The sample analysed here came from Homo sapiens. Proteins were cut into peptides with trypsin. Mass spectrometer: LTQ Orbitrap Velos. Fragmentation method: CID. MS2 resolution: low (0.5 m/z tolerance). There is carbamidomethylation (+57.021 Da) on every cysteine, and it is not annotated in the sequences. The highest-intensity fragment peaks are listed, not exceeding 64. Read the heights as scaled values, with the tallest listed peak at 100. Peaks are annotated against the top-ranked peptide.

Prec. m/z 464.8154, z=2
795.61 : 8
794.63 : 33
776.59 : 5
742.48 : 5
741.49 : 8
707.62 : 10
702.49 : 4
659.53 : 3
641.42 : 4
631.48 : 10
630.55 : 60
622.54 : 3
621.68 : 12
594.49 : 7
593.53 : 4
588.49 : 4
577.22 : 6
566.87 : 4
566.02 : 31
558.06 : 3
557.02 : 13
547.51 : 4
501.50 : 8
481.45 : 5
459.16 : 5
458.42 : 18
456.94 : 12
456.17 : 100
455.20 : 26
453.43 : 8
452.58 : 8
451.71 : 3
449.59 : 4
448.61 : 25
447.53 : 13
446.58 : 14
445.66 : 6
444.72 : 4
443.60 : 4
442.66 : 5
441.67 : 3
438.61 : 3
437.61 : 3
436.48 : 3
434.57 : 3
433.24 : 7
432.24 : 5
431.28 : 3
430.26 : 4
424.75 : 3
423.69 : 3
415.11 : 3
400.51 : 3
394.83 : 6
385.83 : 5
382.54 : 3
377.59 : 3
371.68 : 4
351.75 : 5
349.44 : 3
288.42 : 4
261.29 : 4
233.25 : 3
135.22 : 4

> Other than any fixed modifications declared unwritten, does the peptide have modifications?
Yes, record a heavy SILAC label on K1 and a heavy SILAC label on K8.

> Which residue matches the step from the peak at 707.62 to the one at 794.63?
Spacing 87.01 -> serine (S), residue mass 87.03.

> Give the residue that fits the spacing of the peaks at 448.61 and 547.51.
Gap: 98.90 | Match: valine (V) | Residue mass: 99.07

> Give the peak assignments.
481.45,y4
594.49,y5 +L
707.62,y6 +L
794.63,y7 +S
448.61,b4
547.51,b5 +V
135.22,y1-H2O
456.17,p-H2O(2+)
449.59,b4 M+1
795.61,y7 M+1

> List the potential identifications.
K(+6.02)SLLVQTK(+6.02)
Reliability: high

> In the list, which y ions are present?
y4, y5, y6 and y7.

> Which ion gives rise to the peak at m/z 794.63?
m/z 794.63: y7, the last 7 residues (SLLVQTK), charge 1+.

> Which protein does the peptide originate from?
Large ribosomal subunit protein uL3 (RPL3, P39023), residues 349 to 356.